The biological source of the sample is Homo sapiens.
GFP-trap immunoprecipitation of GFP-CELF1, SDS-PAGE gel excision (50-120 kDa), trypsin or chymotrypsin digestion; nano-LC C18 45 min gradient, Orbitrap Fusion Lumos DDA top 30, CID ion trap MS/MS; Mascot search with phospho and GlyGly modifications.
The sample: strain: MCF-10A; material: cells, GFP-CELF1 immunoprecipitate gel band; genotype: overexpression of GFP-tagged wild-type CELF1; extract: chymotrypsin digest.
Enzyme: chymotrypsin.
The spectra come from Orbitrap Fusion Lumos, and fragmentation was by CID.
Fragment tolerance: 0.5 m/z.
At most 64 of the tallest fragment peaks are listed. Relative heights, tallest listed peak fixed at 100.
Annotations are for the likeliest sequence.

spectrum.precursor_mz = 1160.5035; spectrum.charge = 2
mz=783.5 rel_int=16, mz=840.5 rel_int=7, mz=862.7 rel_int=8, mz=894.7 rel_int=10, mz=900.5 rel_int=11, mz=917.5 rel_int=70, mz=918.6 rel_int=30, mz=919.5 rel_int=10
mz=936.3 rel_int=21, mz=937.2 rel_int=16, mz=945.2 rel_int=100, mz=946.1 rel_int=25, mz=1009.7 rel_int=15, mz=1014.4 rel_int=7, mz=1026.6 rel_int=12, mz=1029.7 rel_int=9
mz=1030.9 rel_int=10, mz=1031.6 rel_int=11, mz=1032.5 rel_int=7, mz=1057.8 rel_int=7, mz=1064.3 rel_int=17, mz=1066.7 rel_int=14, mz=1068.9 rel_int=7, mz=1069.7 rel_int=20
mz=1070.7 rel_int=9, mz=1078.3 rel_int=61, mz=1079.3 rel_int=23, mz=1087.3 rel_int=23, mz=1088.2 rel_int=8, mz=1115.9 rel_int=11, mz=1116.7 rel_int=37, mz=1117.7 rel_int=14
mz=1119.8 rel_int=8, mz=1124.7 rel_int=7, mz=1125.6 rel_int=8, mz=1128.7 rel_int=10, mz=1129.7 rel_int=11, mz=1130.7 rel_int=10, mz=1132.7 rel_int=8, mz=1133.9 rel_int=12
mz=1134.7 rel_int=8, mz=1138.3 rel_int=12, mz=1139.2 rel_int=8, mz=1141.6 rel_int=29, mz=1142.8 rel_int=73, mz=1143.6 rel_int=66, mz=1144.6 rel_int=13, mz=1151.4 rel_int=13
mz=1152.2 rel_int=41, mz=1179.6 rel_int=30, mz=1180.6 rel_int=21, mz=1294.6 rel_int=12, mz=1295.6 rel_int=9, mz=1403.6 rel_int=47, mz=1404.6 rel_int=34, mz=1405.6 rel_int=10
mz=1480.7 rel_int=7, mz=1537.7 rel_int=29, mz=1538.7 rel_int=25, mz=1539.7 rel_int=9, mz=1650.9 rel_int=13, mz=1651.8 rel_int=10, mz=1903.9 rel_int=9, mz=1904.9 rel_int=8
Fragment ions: [(783.5, "b8"), (840.5, "b9"), (894.7, "y15++"), (900.5, "y7-NH3"), (917.5, "y7"), (918.6, "y7 isotope"), (945.2, "y16++"), (1009.7, "b19++"), (1014.4, "y8-H2O"), (1026.6, "b11"), (1032.5, "y8"), (1066.7, "y19++"), (1078.3, "b20++"), (1141.6, "b12"), (1151.4, "prec-H2O++"), (1179.6, "y9"), (1180.6, "y9 isotope"), (1294.6, "y10"), (1295.6, "y10 isotope"), (1403.6, "b14"), (1404.6, "b14 isotope"), (1480.7, "y12"), (1537.7, "y13"), (1538.7, "y13 isotope"), (1650.9, "y14"), (1651.8, "y14 isotope"), (1903.9, "b18"), (1904.9, "b18 isotope")]
ID: STAGDTHLGGEDFDNRMVNHF
Confidence in the match: firm, 99%
Modifications: none
Calculated monoisotopic mass: 2318.9975 Da
Cleavages seen: 13 of 20
Protein match: Heat shock cognate 71 kDa protein (HSPA8, P11142)
Protein's organism: Homo sapiens
Termini: one end was not made by the enzyme
Order not shown by the fragments: S1-T2, A3-D5, G10-E11, N15-V18